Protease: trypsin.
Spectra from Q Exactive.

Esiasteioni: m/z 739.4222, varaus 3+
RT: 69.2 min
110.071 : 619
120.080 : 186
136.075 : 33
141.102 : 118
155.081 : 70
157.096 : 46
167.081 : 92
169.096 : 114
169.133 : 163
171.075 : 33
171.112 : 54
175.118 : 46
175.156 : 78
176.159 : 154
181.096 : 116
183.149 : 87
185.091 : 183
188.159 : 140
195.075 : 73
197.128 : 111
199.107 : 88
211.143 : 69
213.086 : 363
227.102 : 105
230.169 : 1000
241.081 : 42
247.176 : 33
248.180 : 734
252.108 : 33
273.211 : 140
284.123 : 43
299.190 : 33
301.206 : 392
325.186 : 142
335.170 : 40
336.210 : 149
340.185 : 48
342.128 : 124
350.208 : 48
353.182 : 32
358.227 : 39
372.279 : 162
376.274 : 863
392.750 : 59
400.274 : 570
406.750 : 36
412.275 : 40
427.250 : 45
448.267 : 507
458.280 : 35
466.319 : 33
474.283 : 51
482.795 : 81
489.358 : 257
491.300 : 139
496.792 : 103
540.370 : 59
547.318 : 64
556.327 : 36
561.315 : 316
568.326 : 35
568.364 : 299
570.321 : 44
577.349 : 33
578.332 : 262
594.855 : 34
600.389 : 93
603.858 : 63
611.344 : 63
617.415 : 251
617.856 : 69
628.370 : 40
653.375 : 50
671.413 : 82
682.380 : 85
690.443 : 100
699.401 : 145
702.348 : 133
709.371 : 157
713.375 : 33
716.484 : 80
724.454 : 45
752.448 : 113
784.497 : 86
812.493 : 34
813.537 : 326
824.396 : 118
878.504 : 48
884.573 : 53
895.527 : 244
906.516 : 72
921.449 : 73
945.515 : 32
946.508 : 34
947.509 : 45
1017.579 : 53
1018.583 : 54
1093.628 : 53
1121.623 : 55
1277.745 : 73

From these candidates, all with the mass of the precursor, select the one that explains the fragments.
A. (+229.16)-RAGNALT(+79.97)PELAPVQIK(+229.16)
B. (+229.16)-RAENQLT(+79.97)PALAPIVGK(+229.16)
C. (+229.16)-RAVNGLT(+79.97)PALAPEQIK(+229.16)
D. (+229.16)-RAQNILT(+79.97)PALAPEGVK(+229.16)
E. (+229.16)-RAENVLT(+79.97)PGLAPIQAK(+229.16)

Option: A; peptide: (+229.16)-RAGNALT(+79.97)PELAPVQIK(+229.16).

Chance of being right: 99%
Labelled peaks:
230.169: tag ion
325.186: internal PVQ
340.185: internal PEL
350.208: b5++
376.274: y1
406.750: b6++
448.267: b7-H3PO4++
489.358: y2
496.792: b8-H3PO4++
561.315: b9-H3PO4++
600.389: y3-NH3
611.344: b4-NH3
617.415: y3
617.856: b10-H3PO4++
628.370: b4
653.375: b11-H3PO4++
671.413: a5
682.380: b5-NH3
699.401: b5
716.484: y4
784.497: a6
812.493: b6
813.537: y5
884.573: y6
895.527: b7-H3PO4
1121.623: b9-H3PO4